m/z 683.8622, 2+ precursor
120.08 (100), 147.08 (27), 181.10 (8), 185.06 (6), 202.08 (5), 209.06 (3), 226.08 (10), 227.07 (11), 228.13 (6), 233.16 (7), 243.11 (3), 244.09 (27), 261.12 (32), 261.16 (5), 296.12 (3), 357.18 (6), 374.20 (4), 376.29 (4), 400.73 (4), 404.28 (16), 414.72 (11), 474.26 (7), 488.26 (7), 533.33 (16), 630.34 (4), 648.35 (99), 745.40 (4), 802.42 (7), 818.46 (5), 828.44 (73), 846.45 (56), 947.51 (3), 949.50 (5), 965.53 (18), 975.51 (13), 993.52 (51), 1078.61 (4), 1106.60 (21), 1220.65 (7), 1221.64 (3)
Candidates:
1. (tmtpro)-VEDPTFLNQ | 0.99
Mass error: -0.2 ppm; Matched intensity: 87%; Backbone bonds with an ion: 8 of 8; Organism: Mus musculus; Residues whose order the peaks leave open: none
Marked peaks:
* 147.08 = y1
* 261.12 = y2
* 374.20 = y3
* 404.28 = b1
* 533.33 = b2
* 648.35 = b3
* 745.40 = b4
* 846.45 = b5
* 993.52 = b6
* 1106.60 = b7
* 1220.65 = b8
* 243.11 = y2-H2O
* 244.09 = y2-NH3
* 357.18 = y3-NH3
* 630.34 = b3-H2O
* 828.44 = b5-H2O
* 975.51 = b6-H2O
* 376.29 = a1
* 818.46 = a5
* 965.53 = a6
* 1078.61 = a7
* 228.13 = internal LN
* 233.16 = internal FL-CO
* 261.16 = internal FL
* 120.08 = F immonium

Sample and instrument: Sample origin: Mus musculus. Streptavidin bead enrichment of biotinylated proteins, on-bead trypsin digestion, TMTpro labelling, pooling, high-pH reversed-phase fractionation (6 or 12 fractions); nanoLC on Accucore C18 with FAIMS on Orbitrap Exploris 480 or Ascend, HCD MS2. Recorded for this sample: extract: streptavidin-enriched biotinylated proteins; fraction: fraction 3. Peptides were produced with trypsin as the protease. Dissociation method: HCD.